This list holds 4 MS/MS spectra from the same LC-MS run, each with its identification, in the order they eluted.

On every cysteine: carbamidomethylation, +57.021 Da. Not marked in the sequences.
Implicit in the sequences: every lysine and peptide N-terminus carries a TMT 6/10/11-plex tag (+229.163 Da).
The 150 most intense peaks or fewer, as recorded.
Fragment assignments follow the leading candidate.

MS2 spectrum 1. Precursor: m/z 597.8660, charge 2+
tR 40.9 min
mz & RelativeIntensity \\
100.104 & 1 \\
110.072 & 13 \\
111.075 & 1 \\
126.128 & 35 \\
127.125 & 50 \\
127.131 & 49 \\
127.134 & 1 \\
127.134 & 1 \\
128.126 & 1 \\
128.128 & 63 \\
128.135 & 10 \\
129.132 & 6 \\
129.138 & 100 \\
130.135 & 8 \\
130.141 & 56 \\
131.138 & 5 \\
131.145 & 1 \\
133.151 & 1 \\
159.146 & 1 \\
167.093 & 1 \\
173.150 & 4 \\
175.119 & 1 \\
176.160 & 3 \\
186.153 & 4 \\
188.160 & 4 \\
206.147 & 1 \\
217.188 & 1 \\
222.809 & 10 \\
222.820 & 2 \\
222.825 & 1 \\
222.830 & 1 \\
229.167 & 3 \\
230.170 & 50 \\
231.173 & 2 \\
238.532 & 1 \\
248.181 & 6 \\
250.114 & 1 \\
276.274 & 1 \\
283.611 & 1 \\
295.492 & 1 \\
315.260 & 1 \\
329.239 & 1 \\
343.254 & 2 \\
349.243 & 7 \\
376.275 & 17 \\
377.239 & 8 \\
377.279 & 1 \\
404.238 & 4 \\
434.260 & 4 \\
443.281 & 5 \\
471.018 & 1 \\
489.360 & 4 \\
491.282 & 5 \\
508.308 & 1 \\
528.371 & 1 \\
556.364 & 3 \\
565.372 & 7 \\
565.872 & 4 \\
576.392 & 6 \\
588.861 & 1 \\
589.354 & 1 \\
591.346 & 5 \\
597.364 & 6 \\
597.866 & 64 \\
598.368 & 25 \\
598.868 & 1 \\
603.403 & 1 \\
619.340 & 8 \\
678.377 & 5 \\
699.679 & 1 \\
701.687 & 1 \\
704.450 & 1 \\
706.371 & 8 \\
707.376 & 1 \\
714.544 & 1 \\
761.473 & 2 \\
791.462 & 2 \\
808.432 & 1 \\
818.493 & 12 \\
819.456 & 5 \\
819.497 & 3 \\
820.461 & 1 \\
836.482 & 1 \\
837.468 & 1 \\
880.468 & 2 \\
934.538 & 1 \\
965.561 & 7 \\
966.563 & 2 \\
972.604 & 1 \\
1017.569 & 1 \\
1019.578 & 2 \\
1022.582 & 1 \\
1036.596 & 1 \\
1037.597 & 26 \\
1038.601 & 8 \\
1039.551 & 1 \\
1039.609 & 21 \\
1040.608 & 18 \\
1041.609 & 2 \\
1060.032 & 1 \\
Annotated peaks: 376.275 (y1) | 489.360 (y2) | 576.392 (y3) | 704.450 (y4) | 761.473 (y5) | 818.493 (y6) | 377.239 (b1) | 434.260 (b2) | 491.282 (b3) | 619.340 (b4) | 706.371 (b5) | 819.456 (b6) | 349.243 (a1) | 591.346 (a4) | 678.377 (a5) | 791.462 (a6) | 588.861 (prec-H2O^2) | 589.354 (prec-NH3^2) | 597.866 (prec^2) | 230.170 (tag ion) | 126.128 (reporter) | 127.125 (reporter) | 127.131 (reporter) | 127.134 (reporter) | 127.134 (reporter) | 128.126 (reporter) | 128.128 (reporter) | 128.135 (reporter) | 129.132 (reporter) | 129.138 (reporter) | 130.135 (reporter) | 130.141 (reporter) | 131.138 (reporter) | 131.145 (reporter) | 231.173 (tag ion+i) | 377.279 (y1+i) | 598.368 (prec^2+i) | 598.868 (prec^2+2i) | 707.376 (b5+i) | 819.497 (y6+i) | 820.461 (b6+i)
Candidate: FGGQSLK
Assignment confidence: 99%
Explained intensity: 76%
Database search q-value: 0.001
Measured neutral mass: 1193.717 Da

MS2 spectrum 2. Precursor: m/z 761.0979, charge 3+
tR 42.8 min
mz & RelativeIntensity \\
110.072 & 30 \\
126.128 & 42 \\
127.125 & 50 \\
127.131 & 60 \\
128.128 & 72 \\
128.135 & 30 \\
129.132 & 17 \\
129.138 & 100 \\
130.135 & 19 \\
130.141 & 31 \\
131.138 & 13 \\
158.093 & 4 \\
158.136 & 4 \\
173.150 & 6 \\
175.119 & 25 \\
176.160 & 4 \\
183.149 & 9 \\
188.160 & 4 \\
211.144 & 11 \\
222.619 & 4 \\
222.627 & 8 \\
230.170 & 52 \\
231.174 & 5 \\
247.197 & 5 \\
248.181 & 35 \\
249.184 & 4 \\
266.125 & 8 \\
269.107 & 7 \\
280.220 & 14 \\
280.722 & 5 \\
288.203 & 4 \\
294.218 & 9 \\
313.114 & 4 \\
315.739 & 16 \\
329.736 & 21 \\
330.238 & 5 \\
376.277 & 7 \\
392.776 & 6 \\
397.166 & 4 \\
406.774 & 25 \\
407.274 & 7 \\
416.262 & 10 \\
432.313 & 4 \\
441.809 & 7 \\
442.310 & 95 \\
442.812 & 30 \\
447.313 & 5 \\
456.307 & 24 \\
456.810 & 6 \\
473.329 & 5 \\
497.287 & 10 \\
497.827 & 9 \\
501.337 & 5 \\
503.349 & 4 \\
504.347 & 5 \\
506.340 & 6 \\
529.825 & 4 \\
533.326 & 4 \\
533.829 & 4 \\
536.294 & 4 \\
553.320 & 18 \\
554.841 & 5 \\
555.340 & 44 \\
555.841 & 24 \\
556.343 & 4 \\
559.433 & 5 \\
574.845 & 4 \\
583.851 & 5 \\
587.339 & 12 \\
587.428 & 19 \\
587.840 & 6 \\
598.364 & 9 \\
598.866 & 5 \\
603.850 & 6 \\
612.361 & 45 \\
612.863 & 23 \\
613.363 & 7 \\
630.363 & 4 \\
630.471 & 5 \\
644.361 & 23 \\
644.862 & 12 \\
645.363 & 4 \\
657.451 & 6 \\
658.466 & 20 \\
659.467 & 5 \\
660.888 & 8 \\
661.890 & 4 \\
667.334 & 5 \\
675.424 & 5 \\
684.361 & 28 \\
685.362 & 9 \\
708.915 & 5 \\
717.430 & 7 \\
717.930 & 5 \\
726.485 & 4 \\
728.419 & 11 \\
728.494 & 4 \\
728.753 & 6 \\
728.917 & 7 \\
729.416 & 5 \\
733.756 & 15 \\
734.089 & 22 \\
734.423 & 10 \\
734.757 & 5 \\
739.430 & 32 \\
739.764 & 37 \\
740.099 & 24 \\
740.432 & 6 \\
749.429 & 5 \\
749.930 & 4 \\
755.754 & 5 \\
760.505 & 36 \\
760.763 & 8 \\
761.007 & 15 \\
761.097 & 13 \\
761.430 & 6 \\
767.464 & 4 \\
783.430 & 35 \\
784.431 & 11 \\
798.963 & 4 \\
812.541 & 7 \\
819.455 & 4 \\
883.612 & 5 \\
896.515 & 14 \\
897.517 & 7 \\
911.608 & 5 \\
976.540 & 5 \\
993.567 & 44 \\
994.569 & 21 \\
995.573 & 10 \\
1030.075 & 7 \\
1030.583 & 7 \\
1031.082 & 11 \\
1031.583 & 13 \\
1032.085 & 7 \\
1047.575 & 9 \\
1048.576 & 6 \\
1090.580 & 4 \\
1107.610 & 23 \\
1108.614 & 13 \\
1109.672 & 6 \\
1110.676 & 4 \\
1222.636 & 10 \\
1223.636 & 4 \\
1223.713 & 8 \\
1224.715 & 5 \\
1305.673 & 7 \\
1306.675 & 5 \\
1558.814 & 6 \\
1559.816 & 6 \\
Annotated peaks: 175.119 (y1) | 288.203 (y2) | 416.262 (y3) | 553.320 (y4) | 684.361 (y5) | 783.430 (y6) | 896.515 (y7) | 993.567 (y8) | 497.287 (y8^2) | 1107.610 (y9) | 1222.636 (y10) | 587.428 (b1) | 294.218 (b1^2) | 658.466 (b2) | 329.736 (b2^2) | 812.541 (b4) | 406.774 (b4^2) | 911.608 (b5) | 456.307 (b5^2) | 529.825 (b6^2) | 587.339 (b7^2) | 644.361 (b8^2) | 749.429 (b10^2) | 798.963 (b11^2) | 158.093 (y1-NH3) | 536.294 (y4-NH3) | 667.334 (y5-NH3) | 976.540 (y8-NH3) | 1090.580 (y9-NH3) | 1305.673 (y11-CH4SO) | 1558.814 (y14-CH4SO) | 1109.672 (b7-CH4SO) | 1223.713 (b8-CH4SO) | 559.433 (a1) | 630.471 (a2) | 883.612 (a5) | 739.430 (prec-CH4SO^3) | 760.763 (prec^3) | 183.149 (internal-PL-CO) | 211.144 (internal-PL) | 266.125 (internal-HQ) | 269.107 (internal-MH) | 397.166 (internal-MHQ) | 110.072 (imm H) | 230.170 (tag ion) | 126.128 (reporter) | 127.125 (reporter) | 127.131 (reporter) | 128.128 (reporter) | 128.135 (reporter) | 129.132 (reporter) | 129.138 (reporter) | 130.135 (reporter) | 130.141 (reporter) | 131.138 (reporter) | 231.174 (tag ion+i) | 330.238 (b2^2+i) | 407.274 (b4^2+i) | 456.810 (b5^2+i) | 587.840 (b7^2+i) | 644.862 (b8^2+i) | 645.363 (b8^2+2i) | 659.467 (b2+i) | 685.362 (y5+i) | 739.764 (prec-CH4SO^3+i) | 740.099 (prec-CH4SO^3+2i) | 740.432 (prec-CH4SO^3+3i) | 749.930 (b10^2+i) | 761.097 (prec^3+i) | 761.430 (prec^3+2i) | 784.431 (y6+i) | 897.517 (y7+i) | 994.569 (y8+i) | 995.573 (y8+2i) | 1108.614 (y9+i) | 1110.676 (b7-CH4SO+i) | 1223.636 (y10+i) | 1224.715 (b8-CH4SO+i) | 1306.675 (y11-CH4SO+i) | 1559.816 (y14-CH4SO+i)
Candidate: KAPGVM[Oxidation]DNPLVMHQLR selected as M+1
Assignment confidence: 99%
Explained intensity: 64%
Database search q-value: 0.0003
Measured neutral mass: 2280.272 Da (M+1 peak)

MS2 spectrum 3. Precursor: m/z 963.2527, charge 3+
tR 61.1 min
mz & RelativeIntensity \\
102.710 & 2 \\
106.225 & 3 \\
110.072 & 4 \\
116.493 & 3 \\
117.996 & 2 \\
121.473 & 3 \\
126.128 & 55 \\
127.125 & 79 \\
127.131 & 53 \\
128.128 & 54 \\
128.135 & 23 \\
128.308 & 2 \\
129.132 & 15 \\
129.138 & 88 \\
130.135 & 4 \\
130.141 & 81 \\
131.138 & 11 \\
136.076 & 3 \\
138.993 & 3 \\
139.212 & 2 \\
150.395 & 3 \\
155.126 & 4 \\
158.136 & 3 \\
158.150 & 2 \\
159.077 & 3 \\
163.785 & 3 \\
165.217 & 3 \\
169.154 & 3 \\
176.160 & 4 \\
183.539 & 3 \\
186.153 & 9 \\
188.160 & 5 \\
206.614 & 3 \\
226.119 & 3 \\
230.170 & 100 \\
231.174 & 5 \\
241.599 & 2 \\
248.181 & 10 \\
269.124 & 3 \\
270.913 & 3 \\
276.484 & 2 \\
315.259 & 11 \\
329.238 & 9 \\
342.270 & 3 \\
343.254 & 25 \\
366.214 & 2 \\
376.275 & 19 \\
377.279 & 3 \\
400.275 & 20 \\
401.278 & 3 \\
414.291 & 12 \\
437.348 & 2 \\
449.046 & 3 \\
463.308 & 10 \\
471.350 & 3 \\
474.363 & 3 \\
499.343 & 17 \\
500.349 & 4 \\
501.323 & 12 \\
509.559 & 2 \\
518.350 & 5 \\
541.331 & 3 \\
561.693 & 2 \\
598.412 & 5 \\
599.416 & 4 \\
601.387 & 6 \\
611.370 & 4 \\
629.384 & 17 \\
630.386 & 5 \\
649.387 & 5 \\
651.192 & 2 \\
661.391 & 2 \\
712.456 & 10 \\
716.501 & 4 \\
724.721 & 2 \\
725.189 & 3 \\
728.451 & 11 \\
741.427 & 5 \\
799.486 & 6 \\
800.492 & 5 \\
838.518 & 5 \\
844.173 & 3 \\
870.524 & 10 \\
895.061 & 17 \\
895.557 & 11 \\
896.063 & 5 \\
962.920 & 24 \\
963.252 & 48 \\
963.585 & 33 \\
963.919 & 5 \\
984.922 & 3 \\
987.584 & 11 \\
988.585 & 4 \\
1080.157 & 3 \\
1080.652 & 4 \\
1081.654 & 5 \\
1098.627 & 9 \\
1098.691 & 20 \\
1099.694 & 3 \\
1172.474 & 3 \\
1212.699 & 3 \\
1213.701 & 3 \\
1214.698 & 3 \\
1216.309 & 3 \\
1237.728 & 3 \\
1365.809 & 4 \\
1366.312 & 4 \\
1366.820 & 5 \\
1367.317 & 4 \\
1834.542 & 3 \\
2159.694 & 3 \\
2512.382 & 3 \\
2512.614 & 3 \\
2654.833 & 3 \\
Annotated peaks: 376.275 (y1) | 716.501 (y4) | 1098.691 (y8) | 838.518 (y11^2) | 895.061 (y12^2) | 1080.157 (y16^2) | 343.254 (b1) | 414.291 (b2) | 501.323 (b3) | 629.384 (b4) | 728.451 (b5) | 799.486 (b6) | 870.524 (b7) | 1098.627 (b9) | 1081.654 (y8-NH3) | 541.331 (y8-NH3^2) | 611.370 (b4-H2O) | 315.259 (a1) | 601.387 (a4) | 962.920 (prec^3) | 136.076 (imm Y) | 230.170 (tag ion) | 126.128 (reporter) | 127.125 (reporter) | 127.131 (reporter) | 128.128 (reporter) | 128.135 (reporter) | 129.132 (reporter) | 129.138 (reporter) | 130.135 (reporter) | 130.141 (reporter) | 131.138 (reporter) | 231.174 (tag ion+i) | 377.279 (y1+i) | 630.386 (b4+i) | 800.492 (b6+i) | 895.557 (y12^2+i) | 896.063 (y12^2+2i) | 963.252 (prec^3+i) | 963.585 (prec^3+2i) | 963.919 (prec^3+3i) | 1080.652 (y16^2+i) | 1099.694 (y8+i)
Candidate: IASQVAALDLGYKPGVEAIRK selected as M+1
Assignment confidence: 99%
Explained intensity: 76%
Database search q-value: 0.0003
Measured neutral mass: 2886.736 Da (M+1 peak)

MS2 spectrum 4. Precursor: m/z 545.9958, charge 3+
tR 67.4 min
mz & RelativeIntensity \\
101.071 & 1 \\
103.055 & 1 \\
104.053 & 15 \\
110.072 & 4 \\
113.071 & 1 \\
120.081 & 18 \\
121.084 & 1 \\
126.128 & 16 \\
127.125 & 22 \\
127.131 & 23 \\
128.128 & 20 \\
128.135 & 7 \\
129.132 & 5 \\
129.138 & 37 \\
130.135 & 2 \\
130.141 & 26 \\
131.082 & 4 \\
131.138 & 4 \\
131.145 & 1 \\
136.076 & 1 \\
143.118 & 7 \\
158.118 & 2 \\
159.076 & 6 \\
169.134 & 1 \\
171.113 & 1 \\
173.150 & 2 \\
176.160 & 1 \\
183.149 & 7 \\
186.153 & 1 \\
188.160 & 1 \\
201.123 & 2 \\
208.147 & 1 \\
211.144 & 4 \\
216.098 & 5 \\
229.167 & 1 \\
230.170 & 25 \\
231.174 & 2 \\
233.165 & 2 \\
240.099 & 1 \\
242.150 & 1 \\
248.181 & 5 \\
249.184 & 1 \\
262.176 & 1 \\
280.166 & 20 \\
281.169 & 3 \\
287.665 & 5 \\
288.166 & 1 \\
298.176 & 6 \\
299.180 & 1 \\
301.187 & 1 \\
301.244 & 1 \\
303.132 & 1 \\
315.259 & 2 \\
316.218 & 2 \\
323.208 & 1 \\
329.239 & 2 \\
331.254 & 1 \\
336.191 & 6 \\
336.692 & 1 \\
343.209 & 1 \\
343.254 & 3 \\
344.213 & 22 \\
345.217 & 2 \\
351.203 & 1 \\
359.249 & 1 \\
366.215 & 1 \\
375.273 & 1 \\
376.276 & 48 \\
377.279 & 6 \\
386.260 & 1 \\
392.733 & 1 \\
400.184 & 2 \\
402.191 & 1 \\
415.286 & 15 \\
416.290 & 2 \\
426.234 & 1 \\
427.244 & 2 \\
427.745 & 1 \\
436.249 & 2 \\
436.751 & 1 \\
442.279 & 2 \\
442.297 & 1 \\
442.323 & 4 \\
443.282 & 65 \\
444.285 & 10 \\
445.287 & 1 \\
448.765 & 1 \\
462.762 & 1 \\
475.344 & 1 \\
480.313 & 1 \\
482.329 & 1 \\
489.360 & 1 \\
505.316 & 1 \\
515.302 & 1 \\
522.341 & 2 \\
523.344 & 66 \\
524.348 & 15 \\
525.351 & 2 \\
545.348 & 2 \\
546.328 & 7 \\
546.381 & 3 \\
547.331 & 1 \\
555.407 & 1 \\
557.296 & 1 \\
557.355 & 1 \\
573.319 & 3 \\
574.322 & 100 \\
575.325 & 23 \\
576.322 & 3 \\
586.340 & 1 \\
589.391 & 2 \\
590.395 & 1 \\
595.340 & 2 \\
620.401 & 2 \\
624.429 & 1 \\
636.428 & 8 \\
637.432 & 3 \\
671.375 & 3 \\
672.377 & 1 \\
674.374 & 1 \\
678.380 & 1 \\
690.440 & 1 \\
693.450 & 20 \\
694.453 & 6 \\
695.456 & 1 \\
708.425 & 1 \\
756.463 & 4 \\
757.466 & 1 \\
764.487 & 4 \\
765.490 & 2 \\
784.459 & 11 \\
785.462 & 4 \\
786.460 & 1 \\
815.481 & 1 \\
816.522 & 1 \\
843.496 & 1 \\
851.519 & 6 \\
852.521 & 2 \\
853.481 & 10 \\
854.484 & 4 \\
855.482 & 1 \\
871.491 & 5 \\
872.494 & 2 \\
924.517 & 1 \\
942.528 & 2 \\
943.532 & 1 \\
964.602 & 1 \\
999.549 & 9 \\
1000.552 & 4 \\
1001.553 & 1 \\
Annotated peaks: 376.276 (y1) | 523.344 (y2) | 262.176 (y2^2) | 636.428 (y3) | 693.450 (y4) | 764.487 (y5) | 851.519 (y6) | 964.602 (y7) | 344.213 (b1) | 443.282 (b2) | 574.322 (b3) | 671.375 (b4) | 784.459 (b5) | 871.491 (b6) | 942.528 (b7) | 999.549 (b8) | 359.249 (y1-NH3) | 557.296 (b3-NH3) | 853.481 (b6-H2O) | 924.517 (b7-H2O) | 316.218 (a1) | 415.286 (a2) | 756.463 (a5) | 843.496 (a6) | 131.082 (internal-SA-CO) | 143.118 (internal-GL-CO) | 159.076 (internal-SA) | 171.113 (internal-GL) | 183.149 (internal-PL-CO) | 201.123 (internal-LS) | 211.144 (internal-PL) | 216.098 (internal-SAG) | 242.150 (internal-AGL) | 280.166 (internal-PLS-H2O) | 298.176 (internal-PLS) | 426.234 (internal-PLSAG) | 104.053 (imm M) | 120.081 (imm F) | 230.170 (tag ion) | 126.128 (reporter) | 127.125 (reporter) | 127.131 (reporter) | 128.128 (reporter) | 128.135 (reporter) | 129.132 (reporter) | 129.138 (reporter) | 130.135 (reporter) | 130.141 (reporter) | 131.138 (reporter) | 131.145 (reporter) | 121.084 (imm F+i) | 231.174 (tag ion+i) | 281.169 (internal-PLS-H2O+i) | 299.180 (internal-PLS+i) | 345.217 (b1+i) | 377.279 (y1+i) | 416.290 (a2+i) | 444.285 (b2+i) | 445.287 (b2+2i) | 524.348 (y2+i) | 525.351 (y2+2i) | 575.325 (b3+i) | 637.432 (y3+i) | 672.377 (b4+i) | 694.453 (y4+i) | 695.456 (y4+2i) | 757.466 (a5+i) | 765.490 (y5+i) | 785.462 (b5+i) | 786.460 (b5+2i) | 852.521 (y6+i) | 854.484 (b6-H2O+i) | 855.482 (b6-H2O+2i) | 872.494 (b6+i) | 943.532 (b7+i) | 1000.552 (b8+i) | 1001.553 (b8+2i)
Candidate: NVMPLSAGLFK selected as M+1
Assignment confidence: 99%
Explained intensity: 87%
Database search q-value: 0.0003
Measured neutral mass: 1634.966 Da (M+1 peak)

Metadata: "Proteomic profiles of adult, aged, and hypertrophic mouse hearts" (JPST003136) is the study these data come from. Sample source (organism): Mus musculus. Sample conditions: strain: C57BL/6J; material: heart left ventricle. Protease used: trypsin. The spectra come from Q Exactive, and fragmentation was by HCD.